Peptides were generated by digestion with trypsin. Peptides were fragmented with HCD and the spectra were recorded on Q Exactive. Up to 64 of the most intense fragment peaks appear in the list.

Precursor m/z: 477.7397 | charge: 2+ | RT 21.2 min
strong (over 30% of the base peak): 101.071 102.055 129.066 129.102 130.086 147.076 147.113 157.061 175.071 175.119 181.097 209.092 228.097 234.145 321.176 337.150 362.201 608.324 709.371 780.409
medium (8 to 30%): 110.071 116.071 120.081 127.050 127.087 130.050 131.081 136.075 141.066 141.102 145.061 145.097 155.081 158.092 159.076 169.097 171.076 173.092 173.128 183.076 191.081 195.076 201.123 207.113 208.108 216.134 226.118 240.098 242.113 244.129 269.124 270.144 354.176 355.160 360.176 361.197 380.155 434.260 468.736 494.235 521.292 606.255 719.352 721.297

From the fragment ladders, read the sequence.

The 2+ precursor ion, m/z 477.7397, has neutral mass 953.465 Da.

y series read C-terminus first; origin at water plus a proton (19.018):
y1 147.113: +128.095 = K
y2 234.145: +87.032 = S
y3 321.176: +87.031 = S
y4 434.260: +113.084 = L/I
y5 521.292: +87.032 = S
y6 608.324: +87.032 = S
y7 709.371: +101.047 = T
y8 780.409: +71.038 = A
Between the last y ion and the whole peptide (MH+): 174.06 = possibly S + S

Result: <gap 174.06>ATSSLSSK, incomplete where a mass is shown. Leu and Ile weigh the same, so both are written L.

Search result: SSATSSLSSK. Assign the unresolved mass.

SS accounts for the 174.06 gap (calc. 174.064).
The whole peptide comes to 953.467 Da, against 953.465 measured.

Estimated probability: 99%
Interpreted peaks: y1-H2O = 129.102, y1-NH3 = 130.086, a2 = 147.076, y1 = 147.113, b2-H2O = 157.061, b2 = 175.071, y2-H2O = 216.134, b3-H2O = 228.097, y2 = 234.145, y3 = 321.176, y4 = 434.260, parent-H2O²⁺ = 468.736, y5 = 521.292, y6 = 608.324, y7 = 709.371, y8 = 780.409